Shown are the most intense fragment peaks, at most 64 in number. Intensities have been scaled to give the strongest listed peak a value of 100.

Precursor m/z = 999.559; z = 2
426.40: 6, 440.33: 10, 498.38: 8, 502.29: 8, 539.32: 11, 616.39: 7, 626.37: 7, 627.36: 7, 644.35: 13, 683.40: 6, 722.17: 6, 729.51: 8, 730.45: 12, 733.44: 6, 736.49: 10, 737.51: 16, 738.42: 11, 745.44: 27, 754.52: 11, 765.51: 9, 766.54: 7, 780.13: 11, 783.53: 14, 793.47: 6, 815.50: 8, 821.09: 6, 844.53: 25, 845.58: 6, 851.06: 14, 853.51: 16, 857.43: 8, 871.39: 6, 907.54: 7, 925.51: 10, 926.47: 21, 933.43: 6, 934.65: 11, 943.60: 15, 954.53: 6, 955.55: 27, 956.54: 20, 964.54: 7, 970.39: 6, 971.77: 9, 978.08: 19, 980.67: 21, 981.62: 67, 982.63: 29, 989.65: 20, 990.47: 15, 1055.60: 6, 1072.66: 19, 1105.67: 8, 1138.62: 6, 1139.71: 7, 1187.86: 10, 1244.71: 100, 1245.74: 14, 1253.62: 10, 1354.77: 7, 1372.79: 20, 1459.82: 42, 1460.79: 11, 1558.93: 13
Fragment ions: y_7 (644.35), y_8 +T (745.44), y_9 +V (844.53), y_10 +V (943.60), y_11 +E (1072.66), y_13 +GD (1244.71), y_14 +K (1372.79), y_15 +S (1459.82), y_15²⁺ (730.45), y_16 +V (1558.93), y_16²⁺ (780.13), y_17²⁺ +A (815.50), y_18²⁺ +A (851.06), y_19²⁺ +I (907.54), b_5 (440.33), b_6 +V (539.32), b_8 +SK (754.52), y_7-NH3 (627.36), y_10-H2O (925.51), b_8-H2O (736.49), b_8-NH3 (737.51), b_9-H2O (793.47), a_9 (783.53), b_10 or y_10-NH3 (926.47), y_9 M+1 (845.58), y_13 M+1 (1245.74), y_15 M+1 (1460.79)
Peptide call: ALIAAVSKGDEVVTNGGLAGR
Posterior probability: 0.99
Runners-up: none
Modifications: none
Backbone bonds with an ion: 12 of 20

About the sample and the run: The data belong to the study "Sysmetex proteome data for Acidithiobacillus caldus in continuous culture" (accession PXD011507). Sample from Acidithiobacillus caldus. Sample details: strain: DSM 8584; genome: GCF_000175575.2; setting: axenic continuous culture, 38 °C; medium: Mackintosh basal salt medium with 5 mM potassium tetrathionate, pH 2.0. The protease used was trypsin. Instrument: LTQ Orbitrap Elite, CID. Low-resolution MS/MS; allow 0.5 m/z on fragment masses.